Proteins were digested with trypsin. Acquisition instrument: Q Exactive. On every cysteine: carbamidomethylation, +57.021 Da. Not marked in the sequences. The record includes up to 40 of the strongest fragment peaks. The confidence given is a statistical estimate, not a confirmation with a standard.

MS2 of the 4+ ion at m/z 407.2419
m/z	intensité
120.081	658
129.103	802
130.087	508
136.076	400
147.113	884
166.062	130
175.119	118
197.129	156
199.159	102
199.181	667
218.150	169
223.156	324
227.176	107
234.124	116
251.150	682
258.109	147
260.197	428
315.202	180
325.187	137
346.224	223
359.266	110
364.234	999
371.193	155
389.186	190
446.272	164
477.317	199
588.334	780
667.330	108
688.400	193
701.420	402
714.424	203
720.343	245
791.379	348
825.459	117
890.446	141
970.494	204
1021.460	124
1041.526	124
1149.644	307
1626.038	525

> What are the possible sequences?
LIHLPVQHGSNAVLK
Certainty: 0.99

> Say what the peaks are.
364.234: b3, 147.113: y1, 129.103: y1-H2O, 199.181: a2, 130.087: y1-NH3, 260.197: y2, 1149.644: y11, 346.224: b3-H2O, 477.317: b4, 688.400: y7, 325.187: PVQ internal, 825.459: y8, 359.266: y3, 227.176: b2